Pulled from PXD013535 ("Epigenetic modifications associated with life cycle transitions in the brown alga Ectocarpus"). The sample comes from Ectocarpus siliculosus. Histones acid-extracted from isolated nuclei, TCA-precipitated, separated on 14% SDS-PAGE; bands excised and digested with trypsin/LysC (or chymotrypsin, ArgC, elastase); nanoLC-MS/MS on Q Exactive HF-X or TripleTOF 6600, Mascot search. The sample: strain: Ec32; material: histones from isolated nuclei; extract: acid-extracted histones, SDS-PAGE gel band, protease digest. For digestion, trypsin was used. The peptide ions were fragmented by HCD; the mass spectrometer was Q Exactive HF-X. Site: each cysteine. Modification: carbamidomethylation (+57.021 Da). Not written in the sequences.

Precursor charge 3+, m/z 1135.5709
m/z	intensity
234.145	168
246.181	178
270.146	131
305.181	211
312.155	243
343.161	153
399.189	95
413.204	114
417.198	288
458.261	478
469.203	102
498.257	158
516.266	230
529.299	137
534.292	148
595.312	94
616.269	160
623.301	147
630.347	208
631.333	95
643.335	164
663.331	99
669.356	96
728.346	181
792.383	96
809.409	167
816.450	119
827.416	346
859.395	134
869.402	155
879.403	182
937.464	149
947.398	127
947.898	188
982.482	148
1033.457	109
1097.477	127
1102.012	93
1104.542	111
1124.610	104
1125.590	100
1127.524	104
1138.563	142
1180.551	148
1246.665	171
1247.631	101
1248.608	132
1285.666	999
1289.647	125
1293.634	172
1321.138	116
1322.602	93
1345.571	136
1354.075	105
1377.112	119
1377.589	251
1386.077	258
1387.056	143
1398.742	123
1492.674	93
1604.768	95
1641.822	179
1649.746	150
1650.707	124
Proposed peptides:
  TSVEVPDVPDVPSVEGGVGGELPSGDLSVTAPDVK	90%
Mods: none
Formula: C147H238N36O56
Theoretical neutral mass: 3403.6882 Da
Error: +0.8 ppm
Backbone bonds with an ion: 13 of 34
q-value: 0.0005
Protein match: Similar to AHNAK nucleoprotein (Esi_0000_0320, D8LB94)
Species: Ectocarpus siliculosus
Neutral mass: 3403.691 Da
Interpreted peaks: y2 (246.181); b3-H2O (270.146); int(VPD) (312.155); int(VEGG) (343.161); b4-H2O (399.189); int(PSVE) (413.204); b4 (417.198); y4 (458.261); b5-H2O (498.257); b5 (516.266); y5 (529.299); b6-H2O (595.312); int(PDVPDV) (623.301); y6 (630.347); y13^2 (643.335); b7 (728.346); b8-H2O (809.409); y8 (816.450); b8 (827.416); b11 (1138.563); y13 (1285.666); y27^2 (1289.647); y14 (1398.742); y17 (1641.822)